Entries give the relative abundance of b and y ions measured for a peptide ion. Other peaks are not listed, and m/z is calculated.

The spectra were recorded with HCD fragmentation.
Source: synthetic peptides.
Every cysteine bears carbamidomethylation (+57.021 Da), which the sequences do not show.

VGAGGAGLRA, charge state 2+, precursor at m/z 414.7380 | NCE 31
157.097	38	b2
228.134	5	b3
244.153	2	y5²⁺
246.156	2	y2
272.664	1	y6²⁺
285.156	1	b4
301.174	1	y7²⁺
336.693	1	y8²⁺
359.240	2	y3
370.214	1	b9²⁺
413.214	1	b6
416.262	20	y4
487.299	10	y5
544.320	22	y6
583.320	1	b8
601.342	69	y7
672.379	37	y8
729.400	100	y9

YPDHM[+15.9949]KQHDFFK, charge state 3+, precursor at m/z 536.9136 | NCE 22
147.113	14	y1
261.123	11	b2
294.181	4	y2
347.171	3	y5²⁺
376.150	19	b3
394.673	6	b6²⁺
411.201	3	y6²⁺
441.250	16	y3
458.703	8	b7²⁺
475.248	3	y7²⁺
513.209	3	b4
548.766	10	y8²⁺
556.277	7	y4
584.746	28	b9²⁺
617.295	51	y9²⁺
658.280	6	b10²⁺
674.809	51	y10²⁺
693.336	10	y5
723.335	100	y11²⁺
731.814	33	b11²⁺
788.340	4	b6
821.394	4	y6

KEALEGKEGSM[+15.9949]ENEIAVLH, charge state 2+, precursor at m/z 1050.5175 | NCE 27
156.077	100	y1
258.145	5	b2
269.161	92	y2
329.182	7	b3
368.229	26	y3
439.266	31	y4
442.266	13	b4
552.350	8	y5
571.309	30	b5
628.330	9	b6
681.393	3	y6
710.325	2	b13²⁺
756.425	26	b7
774.846	12	b14²⁺
795.436	7	y7
829.888	4	y15²⁺
831.388	26	b15²⁺
866.907	57	b16²⁺
885.468	17	b8
886.430	10	y16²⁺
916.441	98	b17²⁺
921.949	26	y17²⁺
924.479	5	y8
942.489	6	b9
972.983	96	b18²⁺
986.470	16	y18²⁺
1029.521	4	b10
1071.514	2	y9
1158.546	3	y10
1215.567	15	y11
1305.599	4	b12
1344.610	7	y12
1529.726	4	y14

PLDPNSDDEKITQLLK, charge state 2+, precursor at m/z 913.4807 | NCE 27
147.113	7	y1
211.144	8	b2
260.197	10	y2
326.171	53	b3
373.281	8	y3
501.340	3	y4
537.267	4	b5
602.387	10	y5
624.299	4	b6
645.351	2	y11²⁺
663.315	1	b12²⁺
702.372	4	y12²⁺
715.471	6	y6
727.344	2	b13²⁺
739.326	5	b7
750.899	100	y13²⁺
783.886	5	b14²⁺
808.412	39	y14²⁺
840.428	4	b15²⁺
843.566	4	y7
854.353	7	b8
864.954	5	y15²⁺
972.609	7	y8
983.395	4	b9
1087.636	7	y9
1111.490	3	b10
1202.663	4	y10
1224.574	6	b11
1289.695	6	y11
1325.622	1	b12
1403.738	3	y12
1453.681	2	b13
1500.790	29	y13
1566.765	2	b14
1615.817	4	y14